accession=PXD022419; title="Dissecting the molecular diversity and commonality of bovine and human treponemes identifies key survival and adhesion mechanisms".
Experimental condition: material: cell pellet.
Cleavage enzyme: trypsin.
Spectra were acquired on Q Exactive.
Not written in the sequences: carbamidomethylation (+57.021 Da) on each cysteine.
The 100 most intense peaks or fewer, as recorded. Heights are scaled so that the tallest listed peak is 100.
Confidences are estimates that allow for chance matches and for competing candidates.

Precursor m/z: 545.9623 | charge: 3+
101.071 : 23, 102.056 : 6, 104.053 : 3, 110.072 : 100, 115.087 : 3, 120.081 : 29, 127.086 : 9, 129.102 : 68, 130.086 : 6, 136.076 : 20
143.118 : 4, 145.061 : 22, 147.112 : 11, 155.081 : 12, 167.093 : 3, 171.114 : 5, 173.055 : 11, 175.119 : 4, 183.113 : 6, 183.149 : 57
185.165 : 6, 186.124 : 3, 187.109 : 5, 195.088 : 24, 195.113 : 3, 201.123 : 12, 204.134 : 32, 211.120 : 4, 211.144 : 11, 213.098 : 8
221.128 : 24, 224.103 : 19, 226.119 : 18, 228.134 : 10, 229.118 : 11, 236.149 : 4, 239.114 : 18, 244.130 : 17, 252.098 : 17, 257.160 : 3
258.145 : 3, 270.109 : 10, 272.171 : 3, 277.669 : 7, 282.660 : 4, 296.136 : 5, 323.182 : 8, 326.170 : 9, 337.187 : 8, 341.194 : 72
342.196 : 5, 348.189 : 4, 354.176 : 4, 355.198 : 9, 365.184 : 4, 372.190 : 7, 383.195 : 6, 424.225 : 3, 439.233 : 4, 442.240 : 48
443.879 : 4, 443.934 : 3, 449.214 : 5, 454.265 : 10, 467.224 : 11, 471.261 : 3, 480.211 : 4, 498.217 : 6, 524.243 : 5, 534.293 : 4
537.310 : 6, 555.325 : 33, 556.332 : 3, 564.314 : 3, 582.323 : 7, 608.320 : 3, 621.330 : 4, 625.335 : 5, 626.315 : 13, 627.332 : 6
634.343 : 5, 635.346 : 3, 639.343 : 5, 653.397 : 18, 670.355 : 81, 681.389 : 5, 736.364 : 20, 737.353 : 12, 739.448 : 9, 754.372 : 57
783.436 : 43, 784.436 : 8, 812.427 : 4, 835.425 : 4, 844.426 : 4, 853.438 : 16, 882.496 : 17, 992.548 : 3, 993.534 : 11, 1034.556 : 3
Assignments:
imm. H	110.07
y6	670.36
y3	341.19
y1-18	129.10
b7	754.37
int(PI-28)	183.15
y4	442.24
y7	783.44
y5	555.33
y2	204.13
int(HG)	195.09
imm. Q	101.07
a2	145.06
b7-18	736.36
int(TH)	239.11
y8	882.50
int(DK)	244.13
b3-18	252.10
b8	853.44
b6	626.32
b7-17	737.35
int(GP)	155.08
int(ID-28)	201.12
b2	173.06
int(DLTH)	467.22
y9-17	993.53
y1	147.11
int(PI)	211.14
int(ID)	229.12
b3	270.11
int(PIDK)	454.27
int(QV)	228.13
int(GP-28)	127.09
int(PID)	326.17
a4	355.20
y7 13C	784.44
y3-18	323.18
int(PIDKQ)	582.32
int(DKQ)	372.19
y1-17	130.09
y5-18	537.31
b5	498.22
b4	383.20
int(PIDKQV)	681.39
b12-18(2+)	639.34
int(THG)	296.14
y2-17	187.11
y3 13C	342.20
b8-18	835.43
b4-18	365.18
b5-18	480.21
int(TH-28)	211.12
y4-18	424.23
y5 13C	556.33
int(HG-28)	167.09
y9-18	992.55
int(KQ)	257.16
y2-18	186.12
Peptide matches:
#1 N(deam)GPIDKQVLDLTHGK (firm)
Elemental formula: C71H118N20O24 | Theoretical neutral mass: 1634.8628 Da | Precursor mass error: +1.4 ppm | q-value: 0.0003 | Neutral mass: 1634.865 Da | Residues the ladder does not order: N1-G2